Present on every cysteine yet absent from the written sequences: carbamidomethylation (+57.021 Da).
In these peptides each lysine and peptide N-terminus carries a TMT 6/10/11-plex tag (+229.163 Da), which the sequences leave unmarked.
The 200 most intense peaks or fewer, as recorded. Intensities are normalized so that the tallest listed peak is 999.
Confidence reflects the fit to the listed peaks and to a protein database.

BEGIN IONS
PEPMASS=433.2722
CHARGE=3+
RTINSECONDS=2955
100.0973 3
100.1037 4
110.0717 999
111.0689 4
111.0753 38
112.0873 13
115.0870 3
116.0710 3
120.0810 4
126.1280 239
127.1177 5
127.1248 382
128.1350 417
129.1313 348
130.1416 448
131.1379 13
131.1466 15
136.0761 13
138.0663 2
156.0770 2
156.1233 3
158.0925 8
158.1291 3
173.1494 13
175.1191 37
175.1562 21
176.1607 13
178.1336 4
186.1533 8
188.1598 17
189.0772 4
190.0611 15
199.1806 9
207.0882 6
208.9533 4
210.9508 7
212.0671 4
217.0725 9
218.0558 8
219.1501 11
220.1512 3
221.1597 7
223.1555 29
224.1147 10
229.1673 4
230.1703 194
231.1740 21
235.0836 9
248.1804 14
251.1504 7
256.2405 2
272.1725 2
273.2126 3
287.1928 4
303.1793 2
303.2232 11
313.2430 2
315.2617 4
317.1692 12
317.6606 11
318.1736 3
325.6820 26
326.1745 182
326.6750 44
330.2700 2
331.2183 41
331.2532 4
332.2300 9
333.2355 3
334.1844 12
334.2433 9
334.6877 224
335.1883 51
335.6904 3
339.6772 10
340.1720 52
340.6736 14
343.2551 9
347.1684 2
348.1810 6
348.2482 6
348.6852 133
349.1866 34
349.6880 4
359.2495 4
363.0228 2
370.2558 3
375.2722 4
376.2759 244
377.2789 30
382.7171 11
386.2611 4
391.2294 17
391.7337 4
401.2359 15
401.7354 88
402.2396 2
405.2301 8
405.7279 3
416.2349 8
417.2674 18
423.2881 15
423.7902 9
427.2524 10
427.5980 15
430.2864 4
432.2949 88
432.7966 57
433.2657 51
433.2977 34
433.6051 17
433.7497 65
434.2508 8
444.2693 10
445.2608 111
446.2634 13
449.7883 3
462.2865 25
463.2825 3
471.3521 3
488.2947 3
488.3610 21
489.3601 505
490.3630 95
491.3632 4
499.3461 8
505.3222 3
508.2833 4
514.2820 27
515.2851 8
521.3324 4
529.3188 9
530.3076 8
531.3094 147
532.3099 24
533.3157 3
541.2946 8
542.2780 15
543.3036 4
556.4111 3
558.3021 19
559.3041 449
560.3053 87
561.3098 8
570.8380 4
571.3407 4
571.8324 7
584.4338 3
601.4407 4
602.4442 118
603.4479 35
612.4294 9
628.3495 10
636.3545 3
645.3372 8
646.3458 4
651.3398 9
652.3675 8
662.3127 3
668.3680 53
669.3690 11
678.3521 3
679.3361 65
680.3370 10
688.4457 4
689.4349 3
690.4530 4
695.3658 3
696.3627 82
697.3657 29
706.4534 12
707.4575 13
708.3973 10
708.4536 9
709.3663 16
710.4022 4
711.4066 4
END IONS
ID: TNNHILK
Chance of being right: 99%
Modifications: only the fixed ones | Elemental formula: C52[13C]8H102N14[15N]2O15 | Theoretical neutral mass: 1296.7920 Da | Error: +2.2 ppm | Matched intensity: 76% | Bonds covered: 6 of 6
Fragment ions: H immonium at 110.07, H immonium M+1 at 111.08, reporter ion at 126.13, reporter ion at 127.12, reporter ion at 128.14, reporter ion at 129.13, reporter ion at 130.14, reporter ion at 131.14, reporter ion at 131.15, int(HI-CO) at 223.16, tag ion at 230.17, tag ion M+1 at 231.17, int(HI) at 251.15, a1 at 303.22, b1 at 331.22, b4-H2O++ at 339.68, b4-NH3++ at 340.17, b4-NH3++ M+1 at 340.67, b4++ at 348.69, b4++ M+1 at 349.19, b4++ M+2 at 349.69, y1-NH3 at 359.25, y4++ at 370.26, y1 at 376.28, y1 M+1 at 377.28, b5++ at 405.23, b5++ M+1 at 405.73, a2 at 417.27, b2-H2O at 427.25, precursor-NH3+++ at 427.60, b2 at 445.26, b2 M+1 at 446.26, y2-H2O at 471.35, y2 at 489.36, y2 M+1 at 490.36, y2 M+2 at 491.36, a3 at 531.31, a3 M+1 at 532.31, a3 M+2 at 533.32, b3-H2O at 541.29, b3-NH3 at 542.28, b3 at 559.30, b3 M+1 at 560.31, b3 M+2 at 561.31, y3-H2O at 584.43, y3 at 602.44, y3 M+1 at 603.45, a4 at 668.37, a4 M+1 at 669.37, b4-H2O at 678.35, b4-NH3 at 679.34, b4-NH3 M+1 at 680.34, b4 at 696.36, b4 M+1 at 697.37

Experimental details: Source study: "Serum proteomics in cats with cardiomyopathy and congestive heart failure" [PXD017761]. The sample was sourced from Felis catus. Experimental condition: material: serum. Protease for the digest: trypsin. Tandem mass spectra were obtained on Q Exactive.